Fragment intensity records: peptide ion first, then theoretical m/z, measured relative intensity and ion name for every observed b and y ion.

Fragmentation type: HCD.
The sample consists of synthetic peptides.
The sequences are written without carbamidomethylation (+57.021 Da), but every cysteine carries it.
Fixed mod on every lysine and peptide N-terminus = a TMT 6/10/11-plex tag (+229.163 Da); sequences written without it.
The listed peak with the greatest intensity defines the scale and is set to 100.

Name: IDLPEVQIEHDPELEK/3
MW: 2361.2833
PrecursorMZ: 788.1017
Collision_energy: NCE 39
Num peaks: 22
343.254 8 b1
376.276 26 y1
422.753 3 y5++
458.281 43 b2
505.318 18 y2
548.795 5 y7++
571.365 45 b3
618.402 19 y3
668.418 3 b4
702.390 4 b10++
747.445 7 y4
759.904 12 b11++
797.461 57 b5
844.498 100 y5
896.529 28 b6
959.525 14 y6
1024.588 28 b7
1096.584 6 y7
1137.672 7 b8
1225.626 3 y8
1266.714 11 b9
1338.710 1 y9

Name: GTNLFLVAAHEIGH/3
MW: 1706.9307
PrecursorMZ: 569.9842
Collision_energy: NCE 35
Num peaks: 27
156.077 22 y1
213.098 13 y2
287.192 1 b1
296.646 13 y5++
326.182 13 y3
332.164 6 y6++
367.683 10 y7++
388.239 2 b2
417.217 8 y8++
455.225 12 y4
473.759 2 y9++
502.282 61 b3
547.293 3 y10++
592.284 19 y5
615.366 100 b4
627.364 4 b10++
663.321 15 y6
691.885 7 b11++
762.435 69 b5
776.938 8 b13++
833.426 15 y8
875.519 27 b6
946.510 7 y9
974.587 4 b7
1045.624 3 b8
1093.579 1 y10
1116.661 4 b9

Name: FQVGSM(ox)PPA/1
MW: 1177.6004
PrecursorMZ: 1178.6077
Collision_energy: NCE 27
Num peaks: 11
284.160 15 y3
377.239 4 b1
431.196 2 y4
505.297 15 b2
604.366 25 b3
661.387 10 b4
674.318 2 y7
748.419 27 b5
802.376 3 y8
895.455 100 b6
992.507 5 b7

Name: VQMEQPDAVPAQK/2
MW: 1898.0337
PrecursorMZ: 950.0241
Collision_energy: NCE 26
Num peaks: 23
329.239 18 b1
376.276 15 y1
457.297 14 b2
504.334 9 y2
575.371 2 y3
588.338 11 b3
672.424 100 y4
717.380 24 b4
771.493 8 y5
842.530 28 y6
845.439 49 b5
942.492 9 b6
957.557 2 y7
1054.609 42 y8
1057.519 23 b7
1128.556 12 b8
1182.668 8 y9
1227.624 41 b9
1311.711 5 y10
1395.714 2 b11
1442.751 4 y11
1523.773 3 b12
1570.810 4 y12

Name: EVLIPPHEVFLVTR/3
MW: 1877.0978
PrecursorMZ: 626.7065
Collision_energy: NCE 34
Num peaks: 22
175.119 7 y1
276.167 2 y2
359.213 5 b1
375.235 3 y3
458.281 17 b2
488.319 5 y4
500.782 23 y8++
508.311 13 b7++
549.309 17 y9++
571.365 82 b3
572.832 19 b8++
597.835 84 y10++
622.366 8 b9++
635.388 16 y5
684.449 100 b4
695.900 3 b10++
734.456 20 y6
781.502 1 b5
863.499 23 y7
1000.557 13 y8
1097.610 17 y9
1194.663 6 y10

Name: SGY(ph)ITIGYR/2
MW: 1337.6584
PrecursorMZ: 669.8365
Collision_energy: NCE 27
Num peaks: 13
175.119 64 y1
317.202 24 b1
338.182 20 y2
395.204 100 y3
508.288 15 y4
609.336 9 y5
617.253 6 b3
730.337 13 b4
831.385 24 b5
944.469 60 b6
1001.491 26 b7
1022.471 20 y8
1164.554 29 b8

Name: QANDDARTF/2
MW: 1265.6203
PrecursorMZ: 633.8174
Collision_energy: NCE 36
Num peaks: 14
166.086 7 y1
267.134 14 y2
358.229 20 b1
429.266 8 b2
494.272 100 y4
500.754 14 b7++
543.309 11 b3
551.278 5 b8++
609.299 26 y5
658.336 26 b4
773.363 96 b5
838.369 5 y7
844.400 11 b6
909.406 15 y8

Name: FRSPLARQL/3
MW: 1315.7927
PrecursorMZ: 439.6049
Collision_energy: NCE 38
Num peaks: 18
132.102 22 y1
260.160 5 y2
267.173 100 b2++
310.690 29 b3++
349.221 18 y6++
377.239 26 b1
415.758 35 b5++
416.262 22 y3
451.276 38 b6++
470.788 2 y8++
487.299 62 y4
529.327 18 b7++
533.340 6 b2
600.383 21 y5
697.436 26 y6
784.468 11 y7
830.509 1 b5
901.546 2 b6

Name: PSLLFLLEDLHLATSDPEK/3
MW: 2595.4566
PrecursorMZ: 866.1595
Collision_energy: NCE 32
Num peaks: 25
376.276 17 y1
414.255 3 b2
505.318 3 y2
527.339 7 b3
602.371 100 y3
613.833 6 y9++
640.423 17 b4
670.375 2 y10++
717.398 8 y4
754.440 24 b11++
787.492 24 b5
804.430 12 y5
810.982 11 b12++
846.500 9 b13++
897.024 2 b14++
900.576 26 b6
905.478 20 y6
976.515 35 y7
998.054 6 b16++
1013.660 9 b7
1089.599 18 y8
1142.702 6 b8
1226.658 4 y9
1257.729 37 b9
1370.813 23 b10